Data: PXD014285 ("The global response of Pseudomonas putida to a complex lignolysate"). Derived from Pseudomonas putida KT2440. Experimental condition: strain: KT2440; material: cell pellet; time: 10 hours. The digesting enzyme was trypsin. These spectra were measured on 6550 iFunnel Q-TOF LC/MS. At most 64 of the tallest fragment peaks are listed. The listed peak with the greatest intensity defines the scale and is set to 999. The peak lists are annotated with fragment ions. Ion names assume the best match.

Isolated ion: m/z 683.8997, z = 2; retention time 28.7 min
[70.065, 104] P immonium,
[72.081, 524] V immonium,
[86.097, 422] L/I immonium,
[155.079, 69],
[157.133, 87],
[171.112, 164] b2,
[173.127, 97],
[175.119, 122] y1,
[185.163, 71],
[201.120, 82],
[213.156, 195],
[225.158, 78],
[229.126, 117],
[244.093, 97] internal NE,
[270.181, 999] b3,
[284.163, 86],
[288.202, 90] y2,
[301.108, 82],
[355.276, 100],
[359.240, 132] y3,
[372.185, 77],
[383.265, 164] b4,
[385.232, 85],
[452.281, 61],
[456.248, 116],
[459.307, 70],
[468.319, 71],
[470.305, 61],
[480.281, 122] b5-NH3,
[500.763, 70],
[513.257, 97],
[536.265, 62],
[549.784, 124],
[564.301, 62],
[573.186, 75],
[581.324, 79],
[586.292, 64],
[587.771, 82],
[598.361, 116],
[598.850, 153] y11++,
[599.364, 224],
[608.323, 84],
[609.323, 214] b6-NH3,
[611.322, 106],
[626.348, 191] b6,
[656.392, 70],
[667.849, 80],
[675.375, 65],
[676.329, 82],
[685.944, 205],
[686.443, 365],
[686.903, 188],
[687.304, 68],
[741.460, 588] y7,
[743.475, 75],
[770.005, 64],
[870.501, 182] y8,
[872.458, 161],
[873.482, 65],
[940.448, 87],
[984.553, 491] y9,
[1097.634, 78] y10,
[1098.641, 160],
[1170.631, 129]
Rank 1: GIVLNEPSVVAIR
Confidence: 0.99
Chemical formula: C61H107N17O18; Calculated monoisotopic mass: 1365.7980 Da; Precursor error: -9.6 ppm; Bonds covered: 8 of 12; Taxon: Pseudomonas putida